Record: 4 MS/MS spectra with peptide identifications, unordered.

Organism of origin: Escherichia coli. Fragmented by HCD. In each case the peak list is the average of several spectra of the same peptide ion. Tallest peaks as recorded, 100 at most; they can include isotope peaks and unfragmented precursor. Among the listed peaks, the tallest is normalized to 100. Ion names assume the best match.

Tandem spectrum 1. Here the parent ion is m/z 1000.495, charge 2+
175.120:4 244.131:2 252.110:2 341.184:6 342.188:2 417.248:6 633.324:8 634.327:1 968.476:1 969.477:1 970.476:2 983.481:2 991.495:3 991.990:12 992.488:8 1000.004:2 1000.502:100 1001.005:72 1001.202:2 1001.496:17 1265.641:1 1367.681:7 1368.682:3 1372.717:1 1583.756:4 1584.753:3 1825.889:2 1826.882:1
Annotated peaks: precursor^2 (1000.502) | precursor^2 13C (1001.005) | precursor^2 13C2 (1001.496) | precursor-NH3^2 (991.990) | precursor-NH3^2 13C (992.488) | y5 (633.324) | b12 (1367.681) | y3 (417.248) | y1 (175.120) | b14 (1583.756) | b12 13C (1368.682) | b14 13C (1584.753) | precursor-H2O^2 (991.495) | b16 (1825.889) | b2 (252.110) | b16 13C (1826.882) | y5 13C (634.327)
Likeliest peptide: NHGGEFVLRIEDTDLER
Confidence: high, 90%
PTMs: none; Monoisotopic mass: 1998.9759 Da; Order taken from the database: N1-H2, G3-D12, T13-D14, L15-E16

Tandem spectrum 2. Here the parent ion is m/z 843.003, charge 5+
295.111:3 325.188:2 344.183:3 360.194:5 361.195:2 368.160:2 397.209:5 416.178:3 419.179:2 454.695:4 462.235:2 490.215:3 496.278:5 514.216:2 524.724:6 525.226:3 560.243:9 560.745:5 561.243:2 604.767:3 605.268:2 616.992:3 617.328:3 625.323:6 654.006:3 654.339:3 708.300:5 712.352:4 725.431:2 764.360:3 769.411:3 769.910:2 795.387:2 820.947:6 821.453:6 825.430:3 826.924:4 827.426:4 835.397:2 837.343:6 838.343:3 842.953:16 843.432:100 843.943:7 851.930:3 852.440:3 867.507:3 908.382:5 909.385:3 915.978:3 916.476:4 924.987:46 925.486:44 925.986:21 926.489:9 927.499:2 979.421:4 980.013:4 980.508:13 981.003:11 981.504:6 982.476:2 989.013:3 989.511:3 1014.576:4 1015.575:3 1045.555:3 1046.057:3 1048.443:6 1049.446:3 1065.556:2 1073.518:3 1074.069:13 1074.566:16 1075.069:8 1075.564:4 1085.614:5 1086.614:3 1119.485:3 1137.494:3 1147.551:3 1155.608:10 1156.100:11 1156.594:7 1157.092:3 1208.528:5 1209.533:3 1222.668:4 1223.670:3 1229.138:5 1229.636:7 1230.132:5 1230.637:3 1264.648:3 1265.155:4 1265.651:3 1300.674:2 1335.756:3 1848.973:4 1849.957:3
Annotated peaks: y17^2 (924.987) | y17^2 13C (925.486) | y17^2 13C2 (925.986) | y20^2 13C (1074.566) | y18-NH3^2 (980.508) | y20^2 (1074.069) | y21^2 13C (1156.100) | y18-NH3^2 13C (981.003) | y21^2 (1155.608) | y17^2 13C3 (926.489) | y20^2 13C2 (1075.069) | y21^2 13C2 (1156.594) | y22^2 13C (1229.636) | b8 (837.343) | y18-NH3^2 13C2 (981.504) | b11-H2O (1048.443) | y22^2 (1229.138) | b7 (708.300) | b13 (1208.528) | y10 (1085.614) | b9 (908.382) | y22^2 13C2 (1230.132) | y9 (1014.576) | y17-NH3^2 (916.476) | y15^2 13C (827.426) | y11 (1222.668) | b10 (979.421) | y15^2 (826.924) | y18-H2O^2 (980.013) | y20^2 13C3 (1075.564) | y17 (1848.973) | y23^2 13C (1265.155) | y17^3 (616.992) | y17^3 13C (617.328) | y17 13C (1849.957) | y21^2 13C3 (1157.092) | b11-H2O 13C (1049.446) | y19^2 (1045.555) | y18^2 13C (989.511) | y11 13C (1223.670) | y19^2 13C (1046.057) | b13 13C (1209.533) | b8 13C (838.343) | y14^2 (769.411) | y10 13C (1086.614) | y8 (867.507) | y23^2 (1264.648) | y18^2 (989.013) | b12 (1137.494) | y23^2 13C2 (1265.651) | b2 (295.111) | b9 13C (909.385) | b12-H2O (1119.485) | y9 13C (1015.575) | y17-H2O^2 (915.978) | y22^2 13C3 (1230.637) | y12 (1335.756) | y6 (725.431) | FYG internal (368.160) | PVDSD internal (514.216) | YGLQ internal (462.235) | y20-NH3^2 (1065.556) | y14^2 13C (769.910) | QPV internal (325.188)
Likeliest peptide: MYGADAVEAASAAMSGEAAFYGLQPVDSDLHAFAAHQSLLK
Confidence: very high, 99%
PTMs: none; Monoisotopic mass: 4209.9776 Da; Order taken from the database: M1-Y2, G3-V7, S11-A12, M14-A18, P25-V26, S28-D29, H36-K41

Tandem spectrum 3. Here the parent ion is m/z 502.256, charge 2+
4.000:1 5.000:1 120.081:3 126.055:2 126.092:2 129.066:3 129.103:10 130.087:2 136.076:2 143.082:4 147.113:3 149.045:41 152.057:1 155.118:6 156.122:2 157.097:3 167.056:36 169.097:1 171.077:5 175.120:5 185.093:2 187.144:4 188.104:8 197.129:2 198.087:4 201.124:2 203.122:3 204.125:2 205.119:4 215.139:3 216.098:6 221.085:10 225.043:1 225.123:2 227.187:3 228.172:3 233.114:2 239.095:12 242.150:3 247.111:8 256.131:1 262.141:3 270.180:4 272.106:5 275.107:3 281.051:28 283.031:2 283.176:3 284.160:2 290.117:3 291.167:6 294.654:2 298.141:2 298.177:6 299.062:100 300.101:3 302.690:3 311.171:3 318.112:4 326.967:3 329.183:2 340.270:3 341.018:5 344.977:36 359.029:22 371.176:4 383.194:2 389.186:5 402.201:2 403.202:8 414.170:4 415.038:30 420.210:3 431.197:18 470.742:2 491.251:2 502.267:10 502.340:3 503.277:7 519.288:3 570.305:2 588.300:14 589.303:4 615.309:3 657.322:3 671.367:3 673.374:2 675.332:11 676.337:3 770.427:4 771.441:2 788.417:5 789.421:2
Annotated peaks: y6 (588.300) | y7 (675.332) | y1-H2O (129.103) | a2 (188.104) | y3 (291.167) | b2 (216.098) | y8 (788.417) | y6 13C (589.303) | b2-H2O (198.087) | y1 (147.113) | y4 (420.210) | y7 13C (676.337) | b3-H2O (311.171) | y7-H2O (657.322) | y1-NH3 (130.087) | y4-H2O (402.201) | y5 (491.251) | y6^2 (294.654) | b3 (329.183) | y8 13C (789.421)
Likeliest peptide: NTLSPAEGSK
Confidence: high, 90%
PTMs: none; Monoisotopic mass: 1002.4982 Da; Order taken from the database: N1-T2, G8-S9

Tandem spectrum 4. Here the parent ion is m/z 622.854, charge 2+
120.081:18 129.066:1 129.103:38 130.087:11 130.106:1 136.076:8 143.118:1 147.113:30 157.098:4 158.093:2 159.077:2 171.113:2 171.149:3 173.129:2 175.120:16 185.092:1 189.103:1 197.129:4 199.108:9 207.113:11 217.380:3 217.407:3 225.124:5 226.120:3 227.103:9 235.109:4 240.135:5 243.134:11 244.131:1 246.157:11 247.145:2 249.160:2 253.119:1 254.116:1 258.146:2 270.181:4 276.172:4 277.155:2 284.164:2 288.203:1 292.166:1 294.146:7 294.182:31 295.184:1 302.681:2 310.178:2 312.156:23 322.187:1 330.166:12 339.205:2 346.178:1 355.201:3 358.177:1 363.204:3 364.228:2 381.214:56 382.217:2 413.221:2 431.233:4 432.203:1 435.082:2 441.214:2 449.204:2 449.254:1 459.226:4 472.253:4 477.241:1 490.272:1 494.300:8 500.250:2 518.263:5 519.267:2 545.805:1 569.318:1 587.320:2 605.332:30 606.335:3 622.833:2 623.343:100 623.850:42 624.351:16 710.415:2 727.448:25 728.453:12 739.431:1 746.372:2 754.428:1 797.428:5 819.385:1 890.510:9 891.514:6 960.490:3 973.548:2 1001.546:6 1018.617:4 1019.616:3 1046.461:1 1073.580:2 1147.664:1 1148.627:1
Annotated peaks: y6 (727.448) | y1 (175.120) | y6 13C (728.453) | b2 (227.103) | a2 (199.108) | y7 (890.510) | Y immonium (136.076) | y7 13C (891.514) | b4 (518.263) | y8 (1018.617) | y8 13C (1019.616) | b3 (355.201) | b4-H2O (500.250) | b4 13C (519.267) | y6-NH3 (710.415) | y1-NH3 (158.093) | y6^2 (364.228) | y9 (1147.664) | y2 (288.203) | a4 (490.272)
Likeliest peptide: PEKYPQLTIR
Confidence: very high, 99%
PTMs: none; Monoisotopic mass: 1243.6925 Da; Order taken from the database: P5-T8